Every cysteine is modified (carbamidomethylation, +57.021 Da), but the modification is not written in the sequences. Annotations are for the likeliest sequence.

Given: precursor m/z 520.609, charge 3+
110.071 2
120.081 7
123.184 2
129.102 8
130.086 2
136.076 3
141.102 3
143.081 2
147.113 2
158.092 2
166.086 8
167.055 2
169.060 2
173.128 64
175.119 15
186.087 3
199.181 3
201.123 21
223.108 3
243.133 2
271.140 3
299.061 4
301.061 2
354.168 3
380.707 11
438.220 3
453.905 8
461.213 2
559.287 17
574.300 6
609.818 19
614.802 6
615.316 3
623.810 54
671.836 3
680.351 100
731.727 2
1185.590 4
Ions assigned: 158.092 [y1-NH3], 173.128 [a2], 175.119 [y1], 201.123 [b2], 243.133 [internal-IE], 380.707 [y6++], 438.220 [y7++], 453.905 [y10+++], 559.287 [y8++], 614.802 [y9-H2O++], 623.810 [y9++], 671.836 [y10-NH3++], 680.351 [y10++]
First choice: SLIEK(+114.04)DVNRTDR
How sure: secure
Modifications: a diglycine remnant of ubiquitin on K5; Chemical formula: C63H110N22O24; Calculated mass: 1558.8063 Da; Bond coverage: 6 of 11; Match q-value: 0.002; Species: Mus musculus; Neutral mass: 1558.805 Da; Order not shown by the fragments: S1-L2, V7-D11

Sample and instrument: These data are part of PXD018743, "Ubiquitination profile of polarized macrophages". Species: Mus musculus. Recorded for this sample: material: macrophages; treatment: lipopolysaccharide; extract: K-ε-GG ubiquitin remnant peptide enrichment. For digestion, trypsin was used. Spectra were recorded on Q Exactive using HCD fragmentation.